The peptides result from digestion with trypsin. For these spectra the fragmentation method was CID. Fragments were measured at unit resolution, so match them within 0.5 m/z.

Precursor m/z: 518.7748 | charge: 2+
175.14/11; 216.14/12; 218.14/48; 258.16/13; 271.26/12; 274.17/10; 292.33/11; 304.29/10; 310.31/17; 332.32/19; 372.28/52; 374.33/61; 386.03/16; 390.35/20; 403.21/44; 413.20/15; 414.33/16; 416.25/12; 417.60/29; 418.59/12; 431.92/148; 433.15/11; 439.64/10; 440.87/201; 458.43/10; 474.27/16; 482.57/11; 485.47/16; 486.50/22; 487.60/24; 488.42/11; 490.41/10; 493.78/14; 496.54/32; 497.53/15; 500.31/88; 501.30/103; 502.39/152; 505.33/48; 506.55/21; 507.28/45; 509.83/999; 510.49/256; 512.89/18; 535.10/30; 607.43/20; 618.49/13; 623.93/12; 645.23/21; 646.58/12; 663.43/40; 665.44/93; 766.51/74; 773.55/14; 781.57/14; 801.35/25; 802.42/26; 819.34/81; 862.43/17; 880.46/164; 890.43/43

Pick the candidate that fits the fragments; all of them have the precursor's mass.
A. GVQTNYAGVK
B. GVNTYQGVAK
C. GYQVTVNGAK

The answer is B.

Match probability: 99%
Identified fragments:
y2 218.14
b4 372.28
y4 374.33
y8-H2O²⁺ 431.92
y8²⁺ 440.87
y5 502.39
a5 507.28
precursor-H2O²⁺ 509.83
b6-H2O 645.23
b6 663.43
y6 665.44
y7 766.51
b8-H2O 801.35
b8-NH3 802.42
b8 819.34
y8 880.46
b9 890.43